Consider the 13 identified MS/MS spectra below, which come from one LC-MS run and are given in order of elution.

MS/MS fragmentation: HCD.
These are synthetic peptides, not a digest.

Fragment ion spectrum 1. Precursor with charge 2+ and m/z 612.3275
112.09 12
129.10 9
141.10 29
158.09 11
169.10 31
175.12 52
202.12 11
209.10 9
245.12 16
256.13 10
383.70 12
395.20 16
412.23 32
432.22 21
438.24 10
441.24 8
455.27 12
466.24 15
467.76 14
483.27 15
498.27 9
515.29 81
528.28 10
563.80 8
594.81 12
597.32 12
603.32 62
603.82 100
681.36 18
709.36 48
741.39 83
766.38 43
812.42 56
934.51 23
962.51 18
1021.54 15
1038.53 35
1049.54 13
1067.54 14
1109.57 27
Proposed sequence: PASRAPEGPVSR (confidence 99%)
Matched intensity: 91%; Cleavages seen: 10 of 11
Interpreted peaks: 603.82 is precursor-17^2, 741.39 is y7, 515.29 is y5, 603.32 is precursor-18^2, 812.42 is y8, 175.12 is y1, 709.36 is b7, 766.38 is b8, 1038.53 is y10-17, 412.23 is b4, 169.10 is b2, 141.10 is a2, 1109.57 is y11-17, 934.51 is a10, 432.22 is b9^2, 962.51 is b10, 681.36 is a7, 395.20 is b4-17, 245.12 is y2-17, 466.24 is b5-17, 1021.54 is a11, 483.27 is b5, 1049.54 is b11, 112.09 is immonium R-17, 455.27 is a5, 383.70 is b8^2, 158.09 is y1-17, 528.28 is y10^2, 256.13 is b3, 498.27 is y5-17, 441.24 is y4-17, 563.80 is y11^2

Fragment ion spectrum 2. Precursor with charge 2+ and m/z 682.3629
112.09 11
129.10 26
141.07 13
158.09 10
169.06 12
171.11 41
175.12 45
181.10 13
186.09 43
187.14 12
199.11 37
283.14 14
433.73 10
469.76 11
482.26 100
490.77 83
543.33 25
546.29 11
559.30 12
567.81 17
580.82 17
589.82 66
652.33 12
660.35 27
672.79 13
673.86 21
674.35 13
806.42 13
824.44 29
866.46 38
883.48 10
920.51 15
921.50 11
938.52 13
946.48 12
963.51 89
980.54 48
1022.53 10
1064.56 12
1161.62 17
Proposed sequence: ANPTPPNLRNNR (confidence 99%)
Matched intensity: 70%; Cleavages seen: 5 of 11
Interpreted peaks: 482.26 is y8-17^2, 963.51 is y8-17, 490.77 is y8^2, 589.82 is y10^2, 980.54 is y8, 175.12 is y1, 186.09 is b2, 171.11 is int. PT-28, 866.46 is y7-17, 199.11 is int. PT, 1161.62 is y10-17, 580.82 is y10-18^2, 283.14 is b3, 181.10 is int. PT-18, 169.06 is b2-17, 1064.56 is y9-17, 112.09 is immonium R-17, 433.73 is y7-17^2, 158.09 is a2, 883.48 is y7

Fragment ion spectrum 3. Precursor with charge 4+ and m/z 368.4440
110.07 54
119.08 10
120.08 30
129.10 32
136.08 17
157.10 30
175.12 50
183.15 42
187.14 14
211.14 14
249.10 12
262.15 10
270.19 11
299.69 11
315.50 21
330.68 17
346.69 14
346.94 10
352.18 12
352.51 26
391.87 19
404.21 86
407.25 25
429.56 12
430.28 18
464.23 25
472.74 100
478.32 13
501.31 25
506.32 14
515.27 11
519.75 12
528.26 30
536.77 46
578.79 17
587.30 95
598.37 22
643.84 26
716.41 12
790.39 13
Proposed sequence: SPLTQHFQNSRR (confidence 99%)
Matched intensity: 72%; Cleavages seen: 8 of 11
Interpreted peaks: 472.74 is y7^2, 587.30 is y9^2, 404.21 is y6^2, 110.07 is immonium H, 175.12 is y1, 536.77 is y8^2, 183.15 is int. PL-28, 157.10 is a2, 528.26 is y8-17^2, 120.08 is immonium F, 643.84 is y10^2, 464.23 is y7-17^2, 315.50 is y7^3, 391.87 is y9^3, 330.68 is y5^2, 578.79 is y9-17^2, 346.69 is y11^4, 211.14 is int. PL, 790.39 is y6-17, 429.56 is y10^3, 515.27 is y4-17, 346.94 is y11^4 M+1

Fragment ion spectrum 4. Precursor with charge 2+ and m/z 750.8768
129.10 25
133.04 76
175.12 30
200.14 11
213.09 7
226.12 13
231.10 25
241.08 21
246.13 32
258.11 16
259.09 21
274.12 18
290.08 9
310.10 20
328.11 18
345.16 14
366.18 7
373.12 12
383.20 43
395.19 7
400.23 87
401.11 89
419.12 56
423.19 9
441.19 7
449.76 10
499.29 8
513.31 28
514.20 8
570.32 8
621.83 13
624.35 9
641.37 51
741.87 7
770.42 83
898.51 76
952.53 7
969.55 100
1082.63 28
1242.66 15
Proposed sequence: EEC(+57.02)LAKEQLPQR (confidence 99%)
Matched intensity: 90%; Cleavages seen: 9 of 11
Interpreted peaks: 969.55 is y8, 401.11 is b3-18, 400.23 is y3, 770.42 is y6, 898.51 is y7, 133.04 is immonium C(cam), 419.12 is b3, 641.37 is y5, 383.20 is y3-17, 246.13 is int. C(+57.02)L-28, 175.12 is y1, 1082.63 is y9, 513.31 is y4, 231.10 is a2, 259.09 is b2, 241.08 is b2-18, 274.12 is int. C(+57.02)L, 258.11 is int. EQ, 1242.66 is y10, 345.16 is int. C(+57.02)LA, 621.83 is y10^2, 226.12 is int. PQ, 200.14 is int. AK, 449.76 is y7^2, 290.08 is int. EC(+57.02), 624.35 is y5-17, 514.20 is b4-18, 499.29 is int. KEQL, 366.18 is b6^2, 741.87 is precursor-18^2, 952.53 is y8-17

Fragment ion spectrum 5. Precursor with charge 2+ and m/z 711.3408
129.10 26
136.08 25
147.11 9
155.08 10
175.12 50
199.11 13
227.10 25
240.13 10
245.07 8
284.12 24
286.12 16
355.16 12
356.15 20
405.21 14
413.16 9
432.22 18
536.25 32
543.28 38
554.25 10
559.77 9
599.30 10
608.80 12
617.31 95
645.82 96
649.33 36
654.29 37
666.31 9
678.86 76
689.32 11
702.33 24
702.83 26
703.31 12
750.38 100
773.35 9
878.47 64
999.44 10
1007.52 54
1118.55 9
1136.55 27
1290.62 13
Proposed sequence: MGPEEKTIMTER (confidence 99%)
Matched intensity: 74%; Cleavages seen: 10 of 11
Interpreted peaks: 750.38 is y6, 645.82 is y11^2, 617.31 is y10^2, 878.47 is y7, 1007.52 is y8, 175.12 is y1, 654.29 is b6-18, 649.33 is y5, 536.25 is y4, 1136.55 is y9, 702.83 is precursor-17^2, 227.10 is int. PE, 284.12 is int. GPE, 702.33 is precursor-18^2, 356.15 is int. PEE, 286.12 is b3, 405.21 is y3, 199.11 is int. PE-28, 1290.62 is y11, 608.80 is y10-17^2, 155.08 is int. GP, 413.16 is int. GPEE, 773.35 is b7, 1118.55 is y9-18

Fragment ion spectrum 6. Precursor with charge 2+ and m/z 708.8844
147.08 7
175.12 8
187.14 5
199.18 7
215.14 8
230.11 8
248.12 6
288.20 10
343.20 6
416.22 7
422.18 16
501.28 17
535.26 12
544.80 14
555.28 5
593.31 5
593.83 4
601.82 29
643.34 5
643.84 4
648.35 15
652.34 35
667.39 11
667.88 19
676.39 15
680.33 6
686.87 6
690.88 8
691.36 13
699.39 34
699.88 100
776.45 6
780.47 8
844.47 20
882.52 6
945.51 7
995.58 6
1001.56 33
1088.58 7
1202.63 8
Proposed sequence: ITNSPQKLISC(+57.02)R (confidence 99%)
Matched intensity: 62%; Cleavages seen: 9 of 11
Interpreted peaks: 699.88 is precursor-18^2, 652.34 is y11^2, 1001.56 is y8, 601.82 is y10^2, 501.28 is y8^2, 422.18 is y3, 648.35 is y5, 544.80 is y9^2, 535.26 is y4, 175.12 is y1, 1202.63 is y10, 215.14 is b2, 416.22 is b4, 1088.58 is y9, 776.45 is y6, 995.58 is b9, 593.31 is y10-17^2, 187.14 is a2, 643.34 is y11-18^2, 643.84 is y11-17^2

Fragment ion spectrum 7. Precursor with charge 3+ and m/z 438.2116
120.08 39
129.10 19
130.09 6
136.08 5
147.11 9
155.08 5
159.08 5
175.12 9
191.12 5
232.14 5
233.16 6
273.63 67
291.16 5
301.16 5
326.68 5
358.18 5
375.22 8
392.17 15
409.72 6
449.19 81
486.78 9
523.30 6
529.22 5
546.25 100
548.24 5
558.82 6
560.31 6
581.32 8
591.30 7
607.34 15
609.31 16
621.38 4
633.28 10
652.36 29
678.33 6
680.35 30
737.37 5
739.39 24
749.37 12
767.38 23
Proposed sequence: AFRFSASPGC(+57.02)GR (confidence 99%)
Matched intensity: 80%; Cleavages seen: 8 of 11
Interpreted peaks: 546.25 is y5, 449.19 is y4, 273.63 is y5^2, 120.08 is immonium F, 680.35 is b6, 652.36 is a6, 739.39 is a7, 767.38 is b7, 609.31 is b5, 392.17 is y3, 749.37 is b7-18, 633.28 is y6, 175.12 is y1, 375.22 is b3, 581.32 is a5, 591.30 is b5-18, 155.08 is int. PG, 191.12 is a2, 529.22 is y5-17, 358.18 is b3-17, 232.14 is y2, 159.08 is int. SA

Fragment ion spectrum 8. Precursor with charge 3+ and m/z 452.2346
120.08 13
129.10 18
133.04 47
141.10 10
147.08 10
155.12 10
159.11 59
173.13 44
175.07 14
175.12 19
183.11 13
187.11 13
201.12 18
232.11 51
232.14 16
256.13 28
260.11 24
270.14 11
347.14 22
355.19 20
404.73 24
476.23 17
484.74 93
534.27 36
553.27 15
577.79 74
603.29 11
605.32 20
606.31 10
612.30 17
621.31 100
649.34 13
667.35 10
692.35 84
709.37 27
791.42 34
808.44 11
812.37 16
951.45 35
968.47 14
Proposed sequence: LSSVC(+57.02)VSSFRGR (confidence 99%)
Matched intensity: 89%; Cleavages seen: 8 of 11
Interpreted peaks: 621.31 is y11^2, 484.74 is y8^2, 692.35 is y6-17, 577.79 is y10^2, 159.11 is int. SV-28, 232.11 is int. VC(+57.02)-28, 133.04 is immonium C(cam), 173.13 is a2, 534.27 is y9^2, 951.45 is y8-17, 791.42 is y7-17, 709.37 is y6, 404.73 is y7^2, 260.11 is int. VC(+57.02), 347.14 is int. SVC(+57.02), 355.19 is y6^2, 605.32 is y5-17, 175.12 is y1, 201.12 is b2, 612.30 is y11-18^2, 476.23 is y8-17^2, 232.14 is y2, 553.27 is b10-18^2, 968.47 is y8, 175.07 is int. SS, 120.08 is immonium F, 183.11 is b2-18, 187.11 is int. SV, 270.14 is b3-18, 808.44 is y7, 147.08 is int. SS-28

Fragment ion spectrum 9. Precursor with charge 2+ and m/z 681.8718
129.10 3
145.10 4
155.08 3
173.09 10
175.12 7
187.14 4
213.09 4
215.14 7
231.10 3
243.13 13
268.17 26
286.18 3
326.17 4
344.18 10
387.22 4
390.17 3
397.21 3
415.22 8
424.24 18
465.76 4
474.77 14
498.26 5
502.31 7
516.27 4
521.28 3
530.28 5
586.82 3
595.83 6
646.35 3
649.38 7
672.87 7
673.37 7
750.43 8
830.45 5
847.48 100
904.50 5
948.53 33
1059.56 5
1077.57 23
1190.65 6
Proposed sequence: ATLETPTFAQKR (confidence 99%)
Matched intensity: 97%; Cleavages seen: 9 of 11
Interpreted peaks: 847.48 is y7, 948.53 is y8, 268.17 is b3-18, 1077.57 is y9, 424.24 is y7^2, 474.77 is y8^2, 243.13 is int. LE, 344.18 is int. TLE, 173.09 is b2, 750.43 is y6, 415.22 is b4, 215.14 is int. TL, 502.31 is y4, 673.37 is int. PTFAQK, 672.87 is precursor-18^2, 649.38 is y5, 175.12 is y1, 595.83 is y10^2, 1190.65 is y10, 830.45 is y7-17, 1059.56 is y9-18, 498.26 is b5-18, 530.28 is y9-18^2, 326.17 is int. TLE-18, 187.14 is int. TL-28, 465.76 is y8-18^2, 387.22 is a4, 145.10 is a2, 516.27 is b5, 213.09 is int. ET-18, 586.82 is y10-18^2, 286.18 is b3, 397.21 is b4-18, 155.08 is b2-18, 231.10 is int. ET, 646.35 is y11^2

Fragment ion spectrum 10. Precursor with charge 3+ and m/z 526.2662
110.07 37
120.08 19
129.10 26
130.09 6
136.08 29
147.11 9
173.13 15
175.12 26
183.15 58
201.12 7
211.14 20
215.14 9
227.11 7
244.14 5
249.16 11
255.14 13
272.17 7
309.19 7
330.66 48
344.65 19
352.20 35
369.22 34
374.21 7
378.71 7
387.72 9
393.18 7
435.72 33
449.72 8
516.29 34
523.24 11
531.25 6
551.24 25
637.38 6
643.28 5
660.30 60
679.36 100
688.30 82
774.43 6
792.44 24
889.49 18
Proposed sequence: SRFC(+57.02)HPIYFPPR (confidence 99%)
Matched intensity: 76%; Cleavages seen: 9 of 11
Interpreted peaks: 679.36 is y5, 688.30 is b5, 660.30 is a5, 183.15 is int. PI-28, 110.07 is immonium H, 352.20 is y3-17, 516.29 is y4, 369.22 is y3, 136.08 is immonium Y, 175.12 is y1, 551.24 is b4, 792.44 is y6, 211.14 is int. PI, 344.65 is b5^2, 120.08 is immonium F, 889.49 is y7, 255.14 is y2-17, 523.24 is a4, 449.72 is b7^2, 227.11 is b2-17, 272.17 is y2, 393.18 is b6^2, 531.25 is b8^2, 244.14 is b2

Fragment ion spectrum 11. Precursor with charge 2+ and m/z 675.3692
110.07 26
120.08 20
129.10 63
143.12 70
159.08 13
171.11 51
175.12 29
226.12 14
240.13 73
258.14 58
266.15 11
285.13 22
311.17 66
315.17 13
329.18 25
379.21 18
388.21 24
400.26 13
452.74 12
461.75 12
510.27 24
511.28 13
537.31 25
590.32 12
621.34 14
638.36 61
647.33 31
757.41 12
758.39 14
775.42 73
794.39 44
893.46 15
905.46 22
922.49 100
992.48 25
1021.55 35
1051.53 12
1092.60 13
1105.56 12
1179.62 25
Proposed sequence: GLSAVFHTFSRK (confidence 99%)
Matched intensity: 79%; Cleavages seen: 7 of 11
Interpreted peaks: 922.49 is y7, 240.13 is b3-18, 775.42 is y6, 143.12 is a2, 311.17 is b4-18, 129.10 is y1-18, 638.36 is y5, 258.14 is b3, 171.11 is b2, 1021.55 is y8, 110.07 is immonium H, 329.18 is b4, 1179.62 is y10, 537.31 is y4, 388.21 is y6^2, 905.46 is y7-17, 285.13 is int. FH, 120.08 is immonium F, 379.21 is y6-18^2, 758.39 is y6-17, 621.34 is y5-17, 1092.60 is y9, 159.08 is int. SA, 461.75 is y7^2, 452.74 is y7-18^2, 757.41 is y6-18, 590.32 is y10^2

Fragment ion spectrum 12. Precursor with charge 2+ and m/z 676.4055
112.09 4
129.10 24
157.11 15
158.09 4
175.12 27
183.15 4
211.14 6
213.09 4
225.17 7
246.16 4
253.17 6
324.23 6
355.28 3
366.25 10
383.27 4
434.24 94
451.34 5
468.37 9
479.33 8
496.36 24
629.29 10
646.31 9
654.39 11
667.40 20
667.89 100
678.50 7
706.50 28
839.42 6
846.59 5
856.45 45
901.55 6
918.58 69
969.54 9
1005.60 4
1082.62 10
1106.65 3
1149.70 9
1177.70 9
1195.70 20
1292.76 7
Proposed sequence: RLLIPLPDSTAR (confidence 99%)
Matched intensity: 91%; Cleavages seen: 9 of 11
Interpreted peaks: 667.89 is precursor-17^2, 434.24 is y4, 918.58 is b8, 856.45 is y8, 706.50 is b6, 175.12 is y1, 496.36 is b4, 1195.70 is y11, 667.40 is precursor-18^2, 157.11 is y1-18, 366.25 is b3-17, 1082.62 is y10, 629.29 is y6-17, 1177.70 is b11, 468.37 is a4, 646.31 is y6, 1149.70 is a11, 969.54 is y9, 479.33 is b4-17, 678.50 is a6, 253.17 is b2-17, 324.23 is int. LIP, 901.55 is b8-17, 839.42 is y8-17, 211.14 is int. IP, 112.09 is immonium R-17, 183.15 is int. IP-28, 383.27 is b3, 158.09 is y1-17, 246.16 is y2, 213.09 is int. PD, 1005.60 is b9, 1106.65 is b10, 355.28 is a3

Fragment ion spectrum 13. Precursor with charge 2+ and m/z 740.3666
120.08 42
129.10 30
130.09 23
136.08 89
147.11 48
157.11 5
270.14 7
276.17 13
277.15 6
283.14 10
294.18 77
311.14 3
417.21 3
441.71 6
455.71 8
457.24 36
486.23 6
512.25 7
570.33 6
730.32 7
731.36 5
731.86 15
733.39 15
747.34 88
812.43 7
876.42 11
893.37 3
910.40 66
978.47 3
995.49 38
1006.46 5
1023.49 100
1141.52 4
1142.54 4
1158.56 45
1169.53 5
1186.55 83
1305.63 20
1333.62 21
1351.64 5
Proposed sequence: RGPSFSDYLYFK (confidence 90%)
Matched intensity: 93%; Cleavages seen: 5 of 11
Interpreted peaks: 1023.49 is b9, 136.08 is immonium Y, 747.34 is b7, 1186.55 is b10, 294.18 is y2, 910.40 is b8, 147.11 is y1, 1158.56 is a10, 120.08 is immonium F, 995.49 is a9, 457.24 is y3, 129.10 is y1-18, 130.09 is y1-17, 1333.62 is b11, 1305.63 is a11, 731.86 is precursor-17^2, 733.39 is y5, 276.17 is y2-18, 283.14 is int. YF-28, 455.71 is b8^2, 730.32 is b7-17, 512.25 is b9^2, 570.33 is y4, 277.15 is y2-17, 1006.46 is b9-17, 731.36 is precursor-18^2, 1169.53 is b10-17, 311.14 is int. YF